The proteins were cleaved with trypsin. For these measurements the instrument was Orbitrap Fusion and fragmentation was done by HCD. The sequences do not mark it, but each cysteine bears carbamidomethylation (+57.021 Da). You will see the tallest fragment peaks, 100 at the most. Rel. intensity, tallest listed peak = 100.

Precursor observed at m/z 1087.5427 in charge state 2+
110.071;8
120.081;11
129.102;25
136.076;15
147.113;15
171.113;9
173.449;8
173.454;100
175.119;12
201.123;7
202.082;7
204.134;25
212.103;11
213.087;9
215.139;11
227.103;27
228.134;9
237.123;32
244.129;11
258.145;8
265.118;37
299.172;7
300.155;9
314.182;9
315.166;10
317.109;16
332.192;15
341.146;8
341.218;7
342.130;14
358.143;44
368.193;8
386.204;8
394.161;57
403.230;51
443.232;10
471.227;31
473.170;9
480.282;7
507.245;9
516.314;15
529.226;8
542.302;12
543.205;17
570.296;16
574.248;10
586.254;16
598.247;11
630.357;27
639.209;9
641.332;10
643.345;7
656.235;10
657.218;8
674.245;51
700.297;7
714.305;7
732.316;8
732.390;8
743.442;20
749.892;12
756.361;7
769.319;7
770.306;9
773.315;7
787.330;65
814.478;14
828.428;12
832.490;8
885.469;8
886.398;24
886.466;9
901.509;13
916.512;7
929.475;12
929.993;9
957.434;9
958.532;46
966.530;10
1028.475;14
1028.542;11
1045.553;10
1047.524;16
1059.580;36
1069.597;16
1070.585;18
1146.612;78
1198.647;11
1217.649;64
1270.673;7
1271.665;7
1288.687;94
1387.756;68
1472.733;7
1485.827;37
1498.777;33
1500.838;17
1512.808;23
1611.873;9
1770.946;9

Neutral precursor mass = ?
Take the m/z, subtract 1.00728, multiply what remains by 2, and you get 2173.071 Da.

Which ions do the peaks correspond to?
147.113 = y1 | 204.134 = y2 | 332.192 = y3 | 403.230 = y4 | 516.314 = y5 | 630.357 = y6 | 743.442 = y7 | 814.478 = y8 | 901.509 = y9 | 958.532 = y10 | 1059.580 = y11 | 1146.612 = y12 | 1217.649 = y13 | 1288.687 = y14 | 1387.756 = y15 | 1500.838 = y16 | 202.082 = b2 | 317.109 = b3 | 543.205 = b5 | 674.245 = b6 | 787.330 = b7 | 886.398 = b8 | 957.434 = b9 | 1028.475 = b10 | 129.102 = y1-H2O | 314.182 = y3-H2O | 315.166 = y3-NH3 | 386.204 = y4-NH3 | 1270.673 = y14-H2O | 1271.665 = y14-NH3 | 656.235 = b6-H2O | 657.218 = b6-NH3 | 769.319 = b7-H2O | 770.306 = b7-NH3 | 171.113 = internal VA | 213.087 = internal DP | 227.103 = internal PE | 228.134 = internal LN | 299.172 = internal ALN | 341.218 = internal LNI | 342.130 = internal DPE | 358.143 = internal PEM | 471.227 = internal PEMI | 473.170 = internal DPEM | 570.296 = internal PEMIV | 641.332 = internal PEMIVA

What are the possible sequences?
SNDPEMIVAASTGSALNIAQGK, 99%

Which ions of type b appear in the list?
b2, b3, b5, b6, b7, b8, b9 and b10.